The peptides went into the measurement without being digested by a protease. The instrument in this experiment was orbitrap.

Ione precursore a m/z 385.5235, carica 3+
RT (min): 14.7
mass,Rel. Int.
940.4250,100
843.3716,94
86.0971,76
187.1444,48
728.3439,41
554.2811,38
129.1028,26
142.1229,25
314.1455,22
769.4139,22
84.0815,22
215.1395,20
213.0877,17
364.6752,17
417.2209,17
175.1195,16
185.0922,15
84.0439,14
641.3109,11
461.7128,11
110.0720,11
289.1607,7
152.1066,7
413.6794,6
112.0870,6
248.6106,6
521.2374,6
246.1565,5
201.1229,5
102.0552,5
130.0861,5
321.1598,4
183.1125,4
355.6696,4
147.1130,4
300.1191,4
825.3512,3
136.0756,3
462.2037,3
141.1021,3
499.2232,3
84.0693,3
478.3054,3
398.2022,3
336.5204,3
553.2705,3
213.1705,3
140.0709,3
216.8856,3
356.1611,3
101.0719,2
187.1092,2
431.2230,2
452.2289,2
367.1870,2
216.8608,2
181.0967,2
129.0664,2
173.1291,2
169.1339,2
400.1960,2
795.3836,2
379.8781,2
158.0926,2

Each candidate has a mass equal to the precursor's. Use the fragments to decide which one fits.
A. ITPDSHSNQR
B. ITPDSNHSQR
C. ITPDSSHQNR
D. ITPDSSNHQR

C; ITPDSSHQNR. For the b and y ions, the match counts are 10 for A, 9 for B, 12 for C and 10 for D.

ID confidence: near certain
Peaks accounted for:
* 940.43 = y8
* 843.37 = y7
* 86.10 = imm. L/I
* 187.14 = a2
* 728.34 = y6
* 554.28 = y4
* 314.15 = y8+++
* 215.14 = b2
* 213.09 = internal PD
* 364.68 = y6++
* 417.22 = y3
* 175.12 = y1
* 185.09 = internal PD-CO
* 84.04 = imm. Q-NH3
* 641.31 = y5
* 461.71 = y8-H2O++
* 110.07 = imm. H
* 289.16 = y2
* 413.68 = y7-NH3++
* 112.09 = imm. R-NH3
* 521.24 = y9++
* 321.16 = y5++
* 355.67 = y6-H2O++
* 300.12 = internal PDS
* 462.20 = y8-NH3++
* 356.16 = y6-NH3++
* 101.07 = imm. Q
* 400.20 = y3-NH3
* 158.09 = y1-NH3